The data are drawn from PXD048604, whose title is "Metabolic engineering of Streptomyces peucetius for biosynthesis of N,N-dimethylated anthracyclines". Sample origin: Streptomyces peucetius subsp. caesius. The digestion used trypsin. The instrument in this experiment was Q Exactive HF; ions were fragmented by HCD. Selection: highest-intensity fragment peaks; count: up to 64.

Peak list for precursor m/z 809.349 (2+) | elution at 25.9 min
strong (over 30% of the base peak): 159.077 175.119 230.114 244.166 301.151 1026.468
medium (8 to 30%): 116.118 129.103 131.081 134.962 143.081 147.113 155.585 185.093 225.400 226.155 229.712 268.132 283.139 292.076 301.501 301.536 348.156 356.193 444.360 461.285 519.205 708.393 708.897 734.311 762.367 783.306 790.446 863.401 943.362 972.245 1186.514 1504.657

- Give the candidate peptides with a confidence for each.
  SAAAMC(+57.02)YTSGTTGDPK
Match confidence: firm

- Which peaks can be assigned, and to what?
  230.114 -> b3, 244.166 -> y2, 159.077 -> b2, 301.151 -> b4, 1026.468 -> y10, 863.401 -> y9, 129.103 -> y1-H2O, 1186.514 -> y11, 762.367 -> y8, 131.081 -> a2, 283.139 -> b4-H2O, 226.155 -> y2-H2O, 943.362 -> b9, 292.076 -> int(MC(+57.02)), 143.081 -> int(AA), 147.113 -> y1